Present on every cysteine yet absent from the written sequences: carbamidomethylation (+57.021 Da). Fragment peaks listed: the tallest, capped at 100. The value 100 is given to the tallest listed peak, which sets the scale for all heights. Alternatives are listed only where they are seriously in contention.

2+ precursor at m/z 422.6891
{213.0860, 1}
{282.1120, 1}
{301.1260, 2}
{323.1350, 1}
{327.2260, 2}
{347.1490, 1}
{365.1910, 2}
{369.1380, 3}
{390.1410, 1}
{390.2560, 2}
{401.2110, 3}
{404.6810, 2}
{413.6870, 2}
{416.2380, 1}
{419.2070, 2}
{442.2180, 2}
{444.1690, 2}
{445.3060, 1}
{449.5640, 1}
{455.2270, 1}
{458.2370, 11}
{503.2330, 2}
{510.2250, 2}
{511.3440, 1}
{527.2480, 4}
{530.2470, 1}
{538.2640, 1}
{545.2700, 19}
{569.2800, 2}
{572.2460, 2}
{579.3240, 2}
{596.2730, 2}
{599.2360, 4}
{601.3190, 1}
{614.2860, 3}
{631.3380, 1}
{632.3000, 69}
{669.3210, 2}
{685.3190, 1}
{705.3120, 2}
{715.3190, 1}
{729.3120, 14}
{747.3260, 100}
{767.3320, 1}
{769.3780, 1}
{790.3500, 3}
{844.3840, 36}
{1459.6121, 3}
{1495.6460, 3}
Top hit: PDSSGPER
Estimated probability: 0.90
Other contenders: none
Mods: none
Molecular formula: C33H53N11O15
Theoretical neutral mass: 843.3723 Da
Intensity explained: 82%
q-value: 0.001
Taxon: Mus musculus
Observed mass: 843.364 Da
Fragment ions:
- 213.0860: b_2
- 282.1120: b_3-H2O
- 369.1380: b_4-H2O
- 401.2110: y_3
- 413.6870: prec-H2O++
- 444.1690: b_5
- 458.2370: y_4
- 527.2480: y_5-H2O
- 545.2700: y_5
- 614.2860: y_6-H2O
- 632.3000: y_6
- 729.3120: y_7-H2O
- 747.3260: y_7
- 844.3840: prec

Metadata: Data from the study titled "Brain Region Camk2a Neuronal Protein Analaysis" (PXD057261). Organism of origin: Mus musculus. Sample details: extract: BONCAT-labelled protein enrichment (DBCO beads). Enzyme used for proteolysis: trypsin. The instrument was timsTOF Pro.